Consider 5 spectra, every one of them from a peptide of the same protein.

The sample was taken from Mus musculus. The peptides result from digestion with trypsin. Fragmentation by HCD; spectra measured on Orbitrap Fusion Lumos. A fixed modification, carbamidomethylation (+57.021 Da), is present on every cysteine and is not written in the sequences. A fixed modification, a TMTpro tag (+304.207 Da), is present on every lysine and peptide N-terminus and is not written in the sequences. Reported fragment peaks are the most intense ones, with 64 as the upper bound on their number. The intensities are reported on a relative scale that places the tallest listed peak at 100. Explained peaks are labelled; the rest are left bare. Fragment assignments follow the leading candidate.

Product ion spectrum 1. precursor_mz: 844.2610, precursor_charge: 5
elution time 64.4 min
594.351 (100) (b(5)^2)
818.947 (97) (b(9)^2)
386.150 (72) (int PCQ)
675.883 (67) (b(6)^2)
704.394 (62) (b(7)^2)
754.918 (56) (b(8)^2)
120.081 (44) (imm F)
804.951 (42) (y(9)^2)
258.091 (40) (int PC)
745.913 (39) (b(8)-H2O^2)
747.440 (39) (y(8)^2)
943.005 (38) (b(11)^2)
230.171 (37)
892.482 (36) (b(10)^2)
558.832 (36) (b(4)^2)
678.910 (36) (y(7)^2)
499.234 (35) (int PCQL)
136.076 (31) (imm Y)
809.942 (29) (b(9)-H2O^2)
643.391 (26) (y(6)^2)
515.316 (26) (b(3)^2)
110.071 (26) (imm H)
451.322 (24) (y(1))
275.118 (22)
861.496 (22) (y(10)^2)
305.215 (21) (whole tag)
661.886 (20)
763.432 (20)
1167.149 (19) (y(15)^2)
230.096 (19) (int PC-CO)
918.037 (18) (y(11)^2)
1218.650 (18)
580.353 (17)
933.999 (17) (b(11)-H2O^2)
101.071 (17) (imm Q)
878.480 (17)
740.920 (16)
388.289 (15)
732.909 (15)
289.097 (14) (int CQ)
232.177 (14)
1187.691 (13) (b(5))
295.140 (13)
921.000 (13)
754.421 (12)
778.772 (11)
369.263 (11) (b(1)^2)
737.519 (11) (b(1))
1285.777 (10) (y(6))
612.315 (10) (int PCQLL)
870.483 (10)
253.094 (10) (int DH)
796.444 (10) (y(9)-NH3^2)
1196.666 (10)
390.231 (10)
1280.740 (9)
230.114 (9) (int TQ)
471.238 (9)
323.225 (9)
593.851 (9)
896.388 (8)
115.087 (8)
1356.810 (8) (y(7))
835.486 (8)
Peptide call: KYESAYGTQFTPCQLLLDHANNSSKK [near certain]

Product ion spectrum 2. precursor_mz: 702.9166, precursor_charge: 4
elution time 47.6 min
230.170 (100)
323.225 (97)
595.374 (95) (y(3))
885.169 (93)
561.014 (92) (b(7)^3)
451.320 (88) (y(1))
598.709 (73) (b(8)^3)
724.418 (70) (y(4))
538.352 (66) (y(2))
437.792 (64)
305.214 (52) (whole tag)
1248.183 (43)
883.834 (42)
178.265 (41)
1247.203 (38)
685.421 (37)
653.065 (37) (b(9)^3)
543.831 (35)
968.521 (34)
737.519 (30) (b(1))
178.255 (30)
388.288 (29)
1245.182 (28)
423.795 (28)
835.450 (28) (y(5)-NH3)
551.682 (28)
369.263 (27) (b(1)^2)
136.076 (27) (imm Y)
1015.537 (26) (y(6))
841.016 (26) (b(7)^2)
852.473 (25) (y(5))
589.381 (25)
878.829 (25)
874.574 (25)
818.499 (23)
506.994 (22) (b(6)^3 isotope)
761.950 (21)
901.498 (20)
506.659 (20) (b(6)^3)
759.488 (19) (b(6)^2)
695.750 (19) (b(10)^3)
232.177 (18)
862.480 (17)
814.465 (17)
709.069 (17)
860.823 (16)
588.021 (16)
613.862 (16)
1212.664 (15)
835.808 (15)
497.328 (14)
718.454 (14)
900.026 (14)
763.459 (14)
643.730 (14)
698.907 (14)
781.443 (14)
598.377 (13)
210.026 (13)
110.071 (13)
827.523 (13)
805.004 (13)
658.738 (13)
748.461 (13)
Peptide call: KSGKGFYIYQEGSK [near certain]

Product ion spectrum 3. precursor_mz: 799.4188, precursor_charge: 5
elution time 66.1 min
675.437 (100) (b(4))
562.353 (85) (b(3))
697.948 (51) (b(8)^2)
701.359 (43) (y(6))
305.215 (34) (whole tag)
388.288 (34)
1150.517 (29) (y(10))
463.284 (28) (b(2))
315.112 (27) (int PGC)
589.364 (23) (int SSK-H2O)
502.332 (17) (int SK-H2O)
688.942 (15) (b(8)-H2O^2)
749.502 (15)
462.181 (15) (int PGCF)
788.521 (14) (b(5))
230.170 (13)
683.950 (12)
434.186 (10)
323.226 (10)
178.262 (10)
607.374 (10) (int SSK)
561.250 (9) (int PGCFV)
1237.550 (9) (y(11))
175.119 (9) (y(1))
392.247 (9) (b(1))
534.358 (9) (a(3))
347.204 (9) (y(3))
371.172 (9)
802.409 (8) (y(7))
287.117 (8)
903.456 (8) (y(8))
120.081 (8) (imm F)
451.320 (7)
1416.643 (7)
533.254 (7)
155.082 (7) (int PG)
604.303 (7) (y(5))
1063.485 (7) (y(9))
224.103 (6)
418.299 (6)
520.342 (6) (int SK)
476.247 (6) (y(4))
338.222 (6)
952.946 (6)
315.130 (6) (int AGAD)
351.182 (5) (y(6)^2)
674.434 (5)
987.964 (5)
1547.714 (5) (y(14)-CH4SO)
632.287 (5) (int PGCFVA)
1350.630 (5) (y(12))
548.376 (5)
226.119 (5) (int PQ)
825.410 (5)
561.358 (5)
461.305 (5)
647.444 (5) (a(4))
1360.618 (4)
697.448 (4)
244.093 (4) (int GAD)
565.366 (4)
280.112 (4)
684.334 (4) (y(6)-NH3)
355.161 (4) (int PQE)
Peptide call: SAVLISSKPGCFVAGADINM(+15.99)LSSCTTPQEATR [very likely]

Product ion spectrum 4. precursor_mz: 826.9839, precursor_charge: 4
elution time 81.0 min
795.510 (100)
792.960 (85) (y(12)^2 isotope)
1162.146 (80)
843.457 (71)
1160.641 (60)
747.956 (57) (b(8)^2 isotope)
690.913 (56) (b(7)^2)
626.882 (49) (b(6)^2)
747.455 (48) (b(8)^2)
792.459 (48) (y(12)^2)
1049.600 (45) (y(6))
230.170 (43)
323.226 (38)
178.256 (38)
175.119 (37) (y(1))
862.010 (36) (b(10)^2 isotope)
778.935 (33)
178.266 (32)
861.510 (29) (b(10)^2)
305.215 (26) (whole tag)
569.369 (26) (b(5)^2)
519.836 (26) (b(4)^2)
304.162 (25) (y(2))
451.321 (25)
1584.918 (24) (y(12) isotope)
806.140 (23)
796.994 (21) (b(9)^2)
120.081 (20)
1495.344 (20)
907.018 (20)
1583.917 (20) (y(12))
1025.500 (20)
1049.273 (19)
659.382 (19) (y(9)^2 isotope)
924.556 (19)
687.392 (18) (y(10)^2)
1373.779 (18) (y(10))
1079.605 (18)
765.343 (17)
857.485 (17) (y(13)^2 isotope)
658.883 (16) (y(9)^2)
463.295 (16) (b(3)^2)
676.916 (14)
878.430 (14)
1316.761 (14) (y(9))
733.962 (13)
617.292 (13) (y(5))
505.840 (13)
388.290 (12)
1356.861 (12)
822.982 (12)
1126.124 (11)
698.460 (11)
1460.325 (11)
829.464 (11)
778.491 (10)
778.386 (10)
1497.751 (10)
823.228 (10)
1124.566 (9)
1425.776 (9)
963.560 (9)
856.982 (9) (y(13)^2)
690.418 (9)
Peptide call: KMGLVDQLVEPLGPGIKSPEER [near certain]

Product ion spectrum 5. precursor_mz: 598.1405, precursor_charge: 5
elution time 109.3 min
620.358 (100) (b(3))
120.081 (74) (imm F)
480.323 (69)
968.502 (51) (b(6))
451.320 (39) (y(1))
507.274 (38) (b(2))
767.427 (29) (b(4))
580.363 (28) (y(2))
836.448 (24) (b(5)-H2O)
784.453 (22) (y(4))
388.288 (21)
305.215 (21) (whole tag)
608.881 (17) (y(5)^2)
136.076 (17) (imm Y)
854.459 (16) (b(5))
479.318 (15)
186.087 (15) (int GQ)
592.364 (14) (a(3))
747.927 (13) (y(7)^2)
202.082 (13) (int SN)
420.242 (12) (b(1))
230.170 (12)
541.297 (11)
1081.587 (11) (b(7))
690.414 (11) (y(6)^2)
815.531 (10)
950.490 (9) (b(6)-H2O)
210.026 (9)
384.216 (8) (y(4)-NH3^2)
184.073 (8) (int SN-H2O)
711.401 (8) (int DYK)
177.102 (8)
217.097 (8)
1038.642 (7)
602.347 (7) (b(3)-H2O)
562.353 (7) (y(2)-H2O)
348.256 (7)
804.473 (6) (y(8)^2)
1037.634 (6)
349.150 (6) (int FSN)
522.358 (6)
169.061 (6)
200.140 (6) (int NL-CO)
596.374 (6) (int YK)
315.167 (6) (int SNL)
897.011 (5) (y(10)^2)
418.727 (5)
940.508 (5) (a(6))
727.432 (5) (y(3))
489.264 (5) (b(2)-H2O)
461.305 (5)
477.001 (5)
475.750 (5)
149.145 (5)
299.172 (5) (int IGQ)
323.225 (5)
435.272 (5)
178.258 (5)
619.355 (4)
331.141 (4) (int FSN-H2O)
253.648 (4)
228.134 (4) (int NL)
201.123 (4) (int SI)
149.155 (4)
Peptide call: DSIFSNLIGQLDYKGFEK [near certain]

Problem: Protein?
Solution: Trifunctional enzyme subunit alpha, mitochondrial (Hadha, Q8BMS1).

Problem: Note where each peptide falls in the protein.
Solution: SAVLISSKPGCFVAGADINMLSSCTTPQEATR (87-118), KMGLVDQLVEPLGPGIKSPEER (214-235), DSIFSNLIGQLDYKGFEK (423-440), KSGKGFYIYQEGSK (631-644), KYESAYGTQFTPCQLLLDHANNSSKK (735-760).

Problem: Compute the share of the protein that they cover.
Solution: They cover 15% of the protein, 112 of its 763 residues.